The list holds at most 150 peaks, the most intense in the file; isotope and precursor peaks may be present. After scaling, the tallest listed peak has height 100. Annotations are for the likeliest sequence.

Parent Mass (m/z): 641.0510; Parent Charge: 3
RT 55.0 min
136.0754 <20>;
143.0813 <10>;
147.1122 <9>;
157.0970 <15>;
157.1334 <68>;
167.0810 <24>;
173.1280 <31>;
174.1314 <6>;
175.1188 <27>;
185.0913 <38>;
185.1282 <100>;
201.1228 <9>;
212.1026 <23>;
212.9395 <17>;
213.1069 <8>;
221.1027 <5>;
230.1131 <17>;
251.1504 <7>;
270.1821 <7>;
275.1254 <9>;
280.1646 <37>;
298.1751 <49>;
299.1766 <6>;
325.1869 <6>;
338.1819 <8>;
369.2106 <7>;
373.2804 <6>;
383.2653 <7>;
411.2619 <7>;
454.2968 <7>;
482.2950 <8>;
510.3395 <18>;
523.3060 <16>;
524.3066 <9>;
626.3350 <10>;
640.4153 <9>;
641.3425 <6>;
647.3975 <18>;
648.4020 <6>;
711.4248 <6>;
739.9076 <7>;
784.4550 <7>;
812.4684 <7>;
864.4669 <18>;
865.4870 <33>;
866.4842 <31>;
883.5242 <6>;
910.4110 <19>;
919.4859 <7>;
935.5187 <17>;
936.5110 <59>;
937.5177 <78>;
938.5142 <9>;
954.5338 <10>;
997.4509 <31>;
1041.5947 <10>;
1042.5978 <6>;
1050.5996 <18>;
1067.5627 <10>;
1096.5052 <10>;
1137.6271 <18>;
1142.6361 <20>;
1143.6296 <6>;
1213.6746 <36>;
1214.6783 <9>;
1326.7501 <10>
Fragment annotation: {"147.1122": "y1", "373.2804": "y3", "510.3395": "y4", "647.3975": "y5", "784.4550": "y6", "883.5242": "y7", "1041.5947": "y9", "1142.6361": "y10", "1213.6746": "y11", "1326.7501": "y12", "812.4684": "y15^2+", "185.1282": "b2", "482.2950": "b5", "711.4248": "y13-H2O^2+", "157.1334": "a2", "280.1646": "int IPS-H2O", "298.1751": "int IPS", "369.2106": "int AIPS", "411.2619": "int IPSL", "299.1766": "int IPS isotope", "648.4020": "y5 isotope", "1042.5978": "y9 isotope", "1143.6296": "y10 isotope", "1214.6783": "y11 isotope"}
Best candidate: IAIPSLLATSAVHHHLIK (confident)
Theoretical neutral mass: 1920.1309 Da | Error: +0.1 ppm | Intensity explained: 39% | Bonds covered: 13 of 17 | From protein: Glutamate synthase [NADPH] large chain (HYPDE_36873, N0BF47) | Residues: 671-688

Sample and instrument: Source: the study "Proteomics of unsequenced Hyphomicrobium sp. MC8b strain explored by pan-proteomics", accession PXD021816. Species sampled: Hyphomicrobium sp. MC8b. Recorded for this sample: strain: MC8b; material: cells; medium: mineral minimal medium; time: exponential phase; genome: PRJEB40967. For digestion, trypsin was used. The instrument in this experiment was Q Exactive HF.